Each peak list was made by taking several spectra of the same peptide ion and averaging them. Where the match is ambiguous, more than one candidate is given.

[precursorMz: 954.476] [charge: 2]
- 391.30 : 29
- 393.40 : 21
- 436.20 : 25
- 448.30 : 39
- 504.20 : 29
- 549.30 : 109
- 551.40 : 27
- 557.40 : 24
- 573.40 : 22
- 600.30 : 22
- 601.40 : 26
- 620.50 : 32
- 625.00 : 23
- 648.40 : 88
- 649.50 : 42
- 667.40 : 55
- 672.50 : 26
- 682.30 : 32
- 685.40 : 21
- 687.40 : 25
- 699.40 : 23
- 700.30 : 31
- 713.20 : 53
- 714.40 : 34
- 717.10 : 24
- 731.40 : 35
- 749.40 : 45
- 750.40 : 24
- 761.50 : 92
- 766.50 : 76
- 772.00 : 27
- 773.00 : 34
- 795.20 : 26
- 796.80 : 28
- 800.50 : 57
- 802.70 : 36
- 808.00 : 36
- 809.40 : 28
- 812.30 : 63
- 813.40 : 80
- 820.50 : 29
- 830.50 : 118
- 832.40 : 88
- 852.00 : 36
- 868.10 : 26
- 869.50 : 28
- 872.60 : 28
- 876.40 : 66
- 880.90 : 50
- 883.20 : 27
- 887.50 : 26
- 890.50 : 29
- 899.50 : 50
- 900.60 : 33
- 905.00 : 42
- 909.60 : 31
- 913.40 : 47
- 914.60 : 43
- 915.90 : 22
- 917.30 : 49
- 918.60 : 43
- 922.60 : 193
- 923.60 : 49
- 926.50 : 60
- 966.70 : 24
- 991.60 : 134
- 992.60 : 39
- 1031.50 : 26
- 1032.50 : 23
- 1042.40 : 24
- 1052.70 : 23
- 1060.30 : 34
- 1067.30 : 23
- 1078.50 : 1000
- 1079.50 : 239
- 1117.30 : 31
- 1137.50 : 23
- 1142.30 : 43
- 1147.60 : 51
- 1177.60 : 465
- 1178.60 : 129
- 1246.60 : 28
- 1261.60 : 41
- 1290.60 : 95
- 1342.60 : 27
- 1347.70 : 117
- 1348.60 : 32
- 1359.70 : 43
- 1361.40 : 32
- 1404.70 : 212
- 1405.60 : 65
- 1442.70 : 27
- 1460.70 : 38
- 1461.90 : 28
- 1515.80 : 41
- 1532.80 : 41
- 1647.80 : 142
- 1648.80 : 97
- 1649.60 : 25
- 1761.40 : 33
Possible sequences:
#1 IM(+15.99)DQGGLVSDDIVTGMIK (prob. 0.99)
Molecular formula: C80H138N20O29S2
Calculated monoisotopic mass: 1906.9380 Da
Bonds covered: 14 of 17
Protein match: Adenylate kinase (adk1, P33075)
Position in protein: 55-72
Marked peaks: 391.30 -> y3 | 448.30 -> y4 | 504.20 -> b4 | 549.30 -> y5 | 600.30 -> b6-H2O | 648.40 -> y6 | 649.50 -> y6 M+1 | 731.40 -> b7 | 761.50 -> y7 | 812.30 -> b8-H2O | 813.40 -> b8-NH3 | 830.50 -> b8 | 876.40 -> y8 | 899.50 -> b9-H2O | 900.60 -> b9-H2O M+1 | 991.60 -> y9 | 992.60 -> y9 M+1 | 1032.50 -> b10 | 1078.50 -> y10 | 1079.50 -> y10 M+1 | 1147.60 -> b11 | 1177.60 -> y11 | 1178.60 -> y11 M+1 | 1290.60 -> y12 | 1342.60 -> b13-NH3 | 1347.70 -> y13 | 1348.60 -> y13 M+1 | 1359.70 -> b13 | 1404.70 -> y14 | 1405.60 -> y14 M+1 | 1442.70 -> b14-H2O | 1460.70 -> b14 | 1515.80 -> y15-NH3 | 1532.80 -> y15 | 1647.80 -> y16

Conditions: The sample comes from Schizosaccharomyces pombe. Frag. method: CID. Fragment tolerance: 0.5 m/z.